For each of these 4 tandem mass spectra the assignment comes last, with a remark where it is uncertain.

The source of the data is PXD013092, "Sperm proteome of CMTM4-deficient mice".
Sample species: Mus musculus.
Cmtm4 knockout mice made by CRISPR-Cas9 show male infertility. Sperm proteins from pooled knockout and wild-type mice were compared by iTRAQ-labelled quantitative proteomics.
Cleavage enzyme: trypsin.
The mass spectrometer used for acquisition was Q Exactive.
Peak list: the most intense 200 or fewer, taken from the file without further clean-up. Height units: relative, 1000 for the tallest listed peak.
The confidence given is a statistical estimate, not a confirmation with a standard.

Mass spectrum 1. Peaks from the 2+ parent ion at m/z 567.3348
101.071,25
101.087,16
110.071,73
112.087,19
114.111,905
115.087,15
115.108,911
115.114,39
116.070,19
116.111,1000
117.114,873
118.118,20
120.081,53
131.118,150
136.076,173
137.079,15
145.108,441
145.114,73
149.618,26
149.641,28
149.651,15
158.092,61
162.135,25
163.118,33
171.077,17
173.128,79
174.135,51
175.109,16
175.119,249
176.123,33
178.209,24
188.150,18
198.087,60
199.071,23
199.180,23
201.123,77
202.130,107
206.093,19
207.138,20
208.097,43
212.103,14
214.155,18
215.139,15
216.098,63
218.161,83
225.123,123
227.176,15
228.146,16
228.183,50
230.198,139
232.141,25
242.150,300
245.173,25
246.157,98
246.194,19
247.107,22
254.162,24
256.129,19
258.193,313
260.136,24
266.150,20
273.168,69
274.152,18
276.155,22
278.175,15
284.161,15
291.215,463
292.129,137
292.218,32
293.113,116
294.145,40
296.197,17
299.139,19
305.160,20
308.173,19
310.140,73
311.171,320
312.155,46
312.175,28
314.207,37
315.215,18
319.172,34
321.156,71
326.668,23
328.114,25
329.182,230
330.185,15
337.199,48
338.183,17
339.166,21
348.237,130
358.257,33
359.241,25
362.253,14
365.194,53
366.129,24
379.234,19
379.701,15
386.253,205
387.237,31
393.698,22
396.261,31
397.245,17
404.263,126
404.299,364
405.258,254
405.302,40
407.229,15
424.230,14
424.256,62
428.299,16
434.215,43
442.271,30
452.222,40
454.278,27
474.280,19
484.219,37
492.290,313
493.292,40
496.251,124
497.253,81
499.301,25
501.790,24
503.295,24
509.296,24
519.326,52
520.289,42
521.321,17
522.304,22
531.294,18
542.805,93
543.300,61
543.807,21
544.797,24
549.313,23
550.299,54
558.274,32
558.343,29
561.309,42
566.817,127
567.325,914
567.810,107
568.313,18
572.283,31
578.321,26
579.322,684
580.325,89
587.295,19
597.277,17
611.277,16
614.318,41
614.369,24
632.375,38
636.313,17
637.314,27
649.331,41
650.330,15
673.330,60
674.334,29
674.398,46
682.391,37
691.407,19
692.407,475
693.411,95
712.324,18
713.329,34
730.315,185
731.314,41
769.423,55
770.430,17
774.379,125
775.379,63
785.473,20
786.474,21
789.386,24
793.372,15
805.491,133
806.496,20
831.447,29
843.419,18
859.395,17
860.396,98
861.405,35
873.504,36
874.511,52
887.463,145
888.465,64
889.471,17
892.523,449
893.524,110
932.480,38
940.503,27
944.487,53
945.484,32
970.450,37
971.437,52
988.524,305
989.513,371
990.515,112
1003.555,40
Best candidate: IQSILSSGGK[iTRAQ4plex] [0.99]
Calculated monoisotopic mass: 1132.6574 Da; Precursor mass error: -2.0 ppm; Intensity explained: 49%; Taxon: Mus musculus; Neutral mass: 1132.655 Da
What each peak is: 101.07 Imm-Q | 114.11 tag reporter | 115.11 tag reporter | 115.11 tag reporter | 116.11 tag reporter | 117.11 tag reporter | 118.12 tag reporter 13C | 145.11 whole tag | 214.16 a2 | 225.12 b2-NH3 | 242.15 b2 | 291.22 y1 | 292.22 y1 13C | 296.20 int. SIL-H2O | 311.17 b3-H2O | 312.16 b3-NH3 | 312.18 b3-H2O 13C | 314.21 int. SIL | 329.18 b3 | 330.19 b3 13C | 348.24 y2 | 405.26 y3 | 424.26 b4-H2O | 442.27 b4 | 474.28 y4-H2O | 492.29 y4 | 493.29 y4 13C | 501.79 y9-H2O^2+ | 561.31 y5-H2O | 579.32 y5 | 580.33 y5 13C | 674.40 y6-H2O | 692.41 y6 | 693.41 y6 13C | 805.49 y7 | 806.50 y7 13C | 874.51 y8-H2O | 892.52 y8 | 893.52 y8 13C | 1003.56 y9-NH3

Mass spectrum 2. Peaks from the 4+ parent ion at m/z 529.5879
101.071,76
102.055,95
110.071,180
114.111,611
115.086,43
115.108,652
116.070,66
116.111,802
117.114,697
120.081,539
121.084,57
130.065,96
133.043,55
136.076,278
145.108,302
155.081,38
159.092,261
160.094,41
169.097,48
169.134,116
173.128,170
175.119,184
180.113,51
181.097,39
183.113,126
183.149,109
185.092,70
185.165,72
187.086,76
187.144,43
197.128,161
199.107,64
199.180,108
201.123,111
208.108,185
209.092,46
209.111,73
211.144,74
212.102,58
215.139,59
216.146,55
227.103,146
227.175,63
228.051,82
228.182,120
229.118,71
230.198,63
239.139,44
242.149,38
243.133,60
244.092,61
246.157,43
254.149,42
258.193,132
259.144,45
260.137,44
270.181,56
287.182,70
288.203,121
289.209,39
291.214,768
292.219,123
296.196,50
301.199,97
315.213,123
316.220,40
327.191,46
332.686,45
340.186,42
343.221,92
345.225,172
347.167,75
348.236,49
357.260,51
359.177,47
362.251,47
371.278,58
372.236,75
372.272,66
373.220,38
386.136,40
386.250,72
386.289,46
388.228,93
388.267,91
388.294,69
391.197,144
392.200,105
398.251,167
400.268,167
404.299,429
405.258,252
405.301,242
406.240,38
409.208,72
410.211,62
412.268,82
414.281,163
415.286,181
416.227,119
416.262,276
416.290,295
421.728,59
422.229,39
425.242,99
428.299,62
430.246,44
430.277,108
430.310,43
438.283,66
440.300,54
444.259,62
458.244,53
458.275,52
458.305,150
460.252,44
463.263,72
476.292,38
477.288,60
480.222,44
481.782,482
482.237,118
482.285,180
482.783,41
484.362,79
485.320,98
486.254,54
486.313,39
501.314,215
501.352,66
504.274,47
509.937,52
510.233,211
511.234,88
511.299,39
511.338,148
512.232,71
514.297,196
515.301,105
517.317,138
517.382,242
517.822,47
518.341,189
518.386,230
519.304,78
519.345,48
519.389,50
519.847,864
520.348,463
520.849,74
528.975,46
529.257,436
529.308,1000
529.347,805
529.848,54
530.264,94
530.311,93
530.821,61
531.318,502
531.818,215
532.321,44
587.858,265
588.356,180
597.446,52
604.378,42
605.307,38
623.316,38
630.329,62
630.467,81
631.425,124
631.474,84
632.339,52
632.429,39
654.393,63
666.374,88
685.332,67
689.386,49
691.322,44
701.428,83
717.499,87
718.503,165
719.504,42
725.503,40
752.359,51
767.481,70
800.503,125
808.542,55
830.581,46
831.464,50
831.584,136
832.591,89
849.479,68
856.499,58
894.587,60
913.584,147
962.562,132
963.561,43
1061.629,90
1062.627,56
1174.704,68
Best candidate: [iTRAQ4plex]-VK[iTRAQ4plex]DSMLVLLPVLLNK[iTRAQ4plex] selected as M+1 [0.99]
Calculated monoisotopic mass: 2113.3274 Da; Intensity explained: 29%; Taxon: Mus musculus; Neutral mass: 2114.322 Da (M+1 peak)
What each peak is: 114.11 tag reporter | 115.11 tag reporter | 116.11 tag reporter | 117.11 tag reporter | 145.11 whole tag | 291.21 y1 | 292.22 y1 13C | 388.23 y2-NH3 | 405.26 y2 | 414.28 y6^2+ | 425.24 b5^2+ | 481.78 b6^2+ | 482.29 b6^2+ 13C | 482.78 b6^2+ 13C2 | 501.31 y3-NH3 | 518.34 y3 | 519.35 y3 13C | 531.32 b7^2+ | 531.82 b7^2+ 13C | 532.32 b7^2+ 13C2 | 587.86 b8^2+ | 588.36 b8^2+ 13C | 631.43 y4 | 632.43 y4 13C | 831.46 b5-H2O | 849.48 b5 | 962.56 b6 | 963.56 b6 13C | 1061.63 b7 | 1062.63 b7 13C | 1174.70 b8

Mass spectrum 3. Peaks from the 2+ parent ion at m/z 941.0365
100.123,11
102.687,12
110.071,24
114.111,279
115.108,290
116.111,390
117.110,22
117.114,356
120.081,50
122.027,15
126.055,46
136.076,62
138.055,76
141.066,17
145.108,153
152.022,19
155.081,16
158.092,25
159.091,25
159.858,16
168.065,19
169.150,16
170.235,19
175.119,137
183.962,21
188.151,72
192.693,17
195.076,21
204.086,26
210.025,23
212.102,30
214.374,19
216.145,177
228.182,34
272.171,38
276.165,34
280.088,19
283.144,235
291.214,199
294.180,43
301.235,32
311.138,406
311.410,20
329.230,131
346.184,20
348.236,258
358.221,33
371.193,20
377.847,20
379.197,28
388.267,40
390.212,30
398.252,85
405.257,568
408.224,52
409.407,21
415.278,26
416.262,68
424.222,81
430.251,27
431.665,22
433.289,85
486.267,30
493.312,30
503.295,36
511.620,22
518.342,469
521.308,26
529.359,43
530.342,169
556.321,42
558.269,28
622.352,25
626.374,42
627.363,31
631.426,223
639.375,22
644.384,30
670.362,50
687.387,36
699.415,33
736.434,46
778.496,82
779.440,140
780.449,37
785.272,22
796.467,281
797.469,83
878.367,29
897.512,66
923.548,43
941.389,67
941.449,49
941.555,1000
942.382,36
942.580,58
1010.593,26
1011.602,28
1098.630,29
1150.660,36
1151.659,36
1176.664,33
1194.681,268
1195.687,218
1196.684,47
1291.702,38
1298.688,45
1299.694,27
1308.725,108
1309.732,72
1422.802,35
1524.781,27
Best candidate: [iTRAQ4plex]-ALSRN[Deamidated]PSLTPPVNITR [0.90]
Calculated monoisotopic mass: 1880.0601 Da; Precursor mass error: -0.9 ppm; Intensity explained: 40%; Taxon: Mus musculus; Neutral mass: 1880.058 Da
What each peak is: 114.11 tag reporter | 115.11 tag reporter | 116.11 tag reporter | 117.11 tag reporter | 117.11 tag reporter | 145.11 whole tag | 158.09 y1-NH3 | 175.12 y1 | 188.15 a1 | 216.15 b1 | 276.17 y2 | 294.18 int. PPV | 301.24 a2 | 329.23 b2 | 388.27 a3 | 398.25 b3-H2O | 408.22 int. PPVN | 416.26 b3 | 486.27 y4-NH3 | 503.30 y4 | 521.31 int. PPVNI | 622.35 int. PPVNIT | 670.36 b5-NH3 | 687.39 b5 | 699.42 y6 | 779.44 y7-NH3 | 780.45 y7-NH3 13C | 796.47 y7 | 797.47 y7 13C | 897.51 y8 | 1010.59 y9 | 1011.60 y9 13C | 1176.66 y11-H2O | 1194.68 y11 | 1195.69 y11 13C | 1196.68 y11 13C2 | 1291.70 y12-H2O

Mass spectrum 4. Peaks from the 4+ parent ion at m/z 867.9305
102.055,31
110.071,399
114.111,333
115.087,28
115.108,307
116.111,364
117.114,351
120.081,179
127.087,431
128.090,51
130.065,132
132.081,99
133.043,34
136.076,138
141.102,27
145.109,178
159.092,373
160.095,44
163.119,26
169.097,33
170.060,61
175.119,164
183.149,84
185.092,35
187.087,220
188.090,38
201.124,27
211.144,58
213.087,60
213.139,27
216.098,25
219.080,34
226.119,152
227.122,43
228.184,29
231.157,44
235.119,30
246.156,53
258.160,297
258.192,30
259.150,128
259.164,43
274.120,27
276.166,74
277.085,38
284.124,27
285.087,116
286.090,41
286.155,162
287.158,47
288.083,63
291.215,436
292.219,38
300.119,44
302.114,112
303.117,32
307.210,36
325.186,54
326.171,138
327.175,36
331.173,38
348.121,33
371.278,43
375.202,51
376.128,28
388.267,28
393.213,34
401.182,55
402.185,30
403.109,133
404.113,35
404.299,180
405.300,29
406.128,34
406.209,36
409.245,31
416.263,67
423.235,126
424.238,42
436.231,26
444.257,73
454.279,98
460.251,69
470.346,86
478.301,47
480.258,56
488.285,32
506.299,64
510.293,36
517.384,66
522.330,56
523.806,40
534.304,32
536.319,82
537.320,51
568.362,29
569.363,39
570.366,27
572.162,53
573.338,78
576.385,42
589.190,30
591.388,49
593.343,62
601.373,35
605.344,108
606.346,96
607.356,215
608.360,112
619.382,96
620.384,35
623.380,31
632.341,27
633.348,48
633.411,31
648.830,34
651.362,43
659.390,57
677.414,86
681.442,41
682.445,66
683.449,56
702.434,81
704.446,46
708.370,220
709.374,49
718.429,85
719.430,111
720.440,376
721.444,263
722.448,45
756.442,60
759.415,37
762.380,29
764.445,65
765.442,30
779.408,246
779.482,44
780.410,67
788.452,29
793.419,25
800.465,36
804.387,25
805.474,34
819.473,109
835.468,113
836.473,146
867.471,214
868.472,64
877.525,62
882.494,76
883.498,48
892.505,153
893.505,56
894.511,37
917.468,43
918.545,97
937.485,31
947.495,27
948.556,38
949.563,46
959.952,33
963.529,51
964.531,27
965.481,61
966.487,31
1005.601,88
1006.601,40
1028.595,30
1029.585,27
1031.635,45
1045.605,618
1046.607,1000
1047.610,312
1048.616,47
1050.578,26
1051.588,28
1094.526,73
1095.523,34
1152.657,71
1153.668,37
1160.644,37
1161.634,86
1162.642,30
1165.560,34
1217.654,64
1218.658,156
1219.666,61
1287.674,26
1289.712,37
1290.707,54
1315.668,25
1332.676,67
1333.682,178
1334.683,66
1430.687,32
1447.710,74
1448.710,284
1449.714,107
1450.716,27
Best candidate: [iTRAQ4plex]-NPPPTLLHPDSWC[Carbamidomethyl]EEFN[Deamidated]HFISQC[Carbamidomethyl]LIK[iTRAQ4plex] [0.50]; alternatively [iTRAQ4plex]-NPPPTLLHPDSWC[Carbamidomethyl]EEFNHFISQC[Carbamidomethyl]LIK[iTRAQ4plex] selected as M+1 [0.40]
Taxon: Mus musculus; Neutral mass: 3467.693 Da
What each peak is under the best match: 102.06 Imm-E | 110.07 Imm-H | 114.11 tag reporter | 115.11 tag reporter | 116.11 tag reporter | 117.11 tag reporter | 120.08 Imm-F | 133.04 Imm-C(cam) | 145.11 whole tag | 159.09 Imm-W | 160.10 Imm-W 13C | 231.16 a1 | 259.15 b1 | 291.22 y1 | 292.22 y1 13C | 404.30 y2 | 405.30 y2 13C | 436.23 b3-NH3 | 517.38 y3 | 633.35 b5-H2O | 651.36 b5 | 677.41 y4 | 764.45 b6 | 765.44 b6 13C | 788.45 y5-NH3 | 805.47 y5 | 877.53 b7 | 892.51 y6 | 893.51 y6 13C | 894.51 y6 13C2 | 1152.66 y8 | 1153.67 y8 13C | 1289.71 y9 | 1290.71 y9 13C